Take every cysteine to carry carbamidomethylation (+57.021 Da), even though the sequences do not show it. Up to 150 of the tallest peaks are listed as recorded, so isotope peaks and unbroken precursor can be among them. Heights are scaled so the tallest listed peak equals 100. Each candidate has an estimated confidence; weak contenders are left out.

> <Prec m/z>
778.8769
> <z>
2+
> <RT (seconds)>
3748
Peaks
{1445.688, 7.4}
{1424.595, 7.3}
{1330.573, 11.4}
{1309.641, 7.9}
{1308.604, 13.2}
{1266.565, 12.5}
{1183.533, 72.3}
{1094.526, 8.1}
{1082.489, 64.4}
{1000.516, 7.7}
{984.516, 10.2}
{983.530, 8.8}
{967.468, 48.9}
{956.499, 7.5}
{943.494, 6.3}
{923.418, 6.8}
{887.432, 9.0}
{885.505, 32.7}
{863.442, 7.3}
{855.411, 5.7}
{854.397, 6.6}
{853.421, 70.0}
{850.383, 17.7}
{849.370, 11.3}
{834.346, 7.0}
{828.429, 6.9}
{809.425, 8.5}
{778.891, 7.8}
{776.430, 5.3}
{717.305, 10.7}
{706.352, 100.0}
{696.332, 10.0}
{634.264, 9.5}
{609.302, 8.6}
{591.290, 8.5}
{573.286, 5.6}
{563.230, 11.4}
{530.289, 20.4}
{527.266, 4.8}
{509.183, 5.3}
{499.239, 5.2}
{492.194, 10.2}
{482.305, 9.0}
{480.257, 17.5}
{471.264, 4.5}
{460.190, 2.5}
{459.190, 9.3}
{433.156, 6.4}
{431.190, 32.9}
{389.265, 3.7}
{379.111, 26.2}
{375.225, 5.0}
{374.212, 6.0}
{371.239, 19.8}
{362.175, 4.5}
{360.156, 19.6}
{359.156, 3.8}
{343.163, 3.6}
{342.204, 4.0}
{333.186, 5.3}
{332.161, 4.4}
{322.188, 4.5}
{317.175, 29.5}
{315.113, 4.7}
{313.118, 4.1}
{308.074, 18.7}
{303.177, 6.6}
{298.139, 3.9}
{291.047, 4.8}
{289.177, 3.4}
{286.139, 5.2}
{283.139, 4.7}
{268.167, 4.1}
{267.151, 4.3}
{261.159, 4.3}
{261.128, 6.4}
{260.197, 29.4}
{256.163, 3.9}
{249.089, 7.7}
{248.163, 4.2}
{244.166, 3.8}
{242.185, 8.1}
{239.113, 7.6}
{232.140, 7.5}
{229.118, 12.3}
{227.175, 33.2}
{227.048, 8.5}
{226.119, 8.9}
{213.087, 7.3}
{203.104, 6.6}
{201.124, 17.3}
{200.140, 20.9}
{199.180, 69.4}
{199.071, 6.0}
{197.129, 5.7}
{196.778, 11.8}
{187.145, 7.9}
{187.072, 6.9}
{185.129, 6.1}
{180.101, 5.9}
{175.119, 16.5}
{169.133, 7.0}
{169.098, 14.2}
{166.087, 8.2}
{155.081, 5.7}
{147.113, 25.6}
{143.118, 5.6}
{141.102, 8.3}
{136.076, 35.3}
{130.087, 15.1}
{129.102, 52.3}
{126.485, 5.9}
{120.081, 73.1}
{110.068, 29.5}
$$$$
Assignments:
175.119,y1
232.140,y2
333.186,y3
480.257,y4
609.302,y5
706.352,y6
853.421,y7
967.468,y8
1082.489,y9
1183.533,y10
1330.573,y11
227.175,b2
374.212,b3
591.290,y5-H2O
199.180,a2
249.089,int(M[Oxidation]T)
261.128,int(LM[Oxidation])
362.175,int(LM[Oxidation]T)
120.081,immonium F
Likeliest peptide: LLM[Oxidation]TN[Deamidated]NFPEFTGR [98%]
Monoisotopic mass: 1555.7341 Da | Precursor mass error: +3.3 ppm | Share of listed intensity explained: 39% | Bonds covered: 11 of 12 | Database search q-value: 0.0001 | Protein match: Glutamate synthase [NADH] (SMACR_02431, A0A8S8ZNE8) | Organism: Sordaria macrospora | Order taken from the database: none

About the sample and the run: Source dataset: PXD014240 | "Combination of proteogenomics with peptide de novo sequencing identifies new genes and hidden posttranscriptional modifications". The sample was taken from Sordaria macrospora. The sample: strain: R19027 (wild type); genotype: wild type; genome: PRJNA391581; material: mycelium; time: 7 days; medium: BMM liquid medium; method: trypsin digestion, pH 8. The proteins were cleaved with trypsin.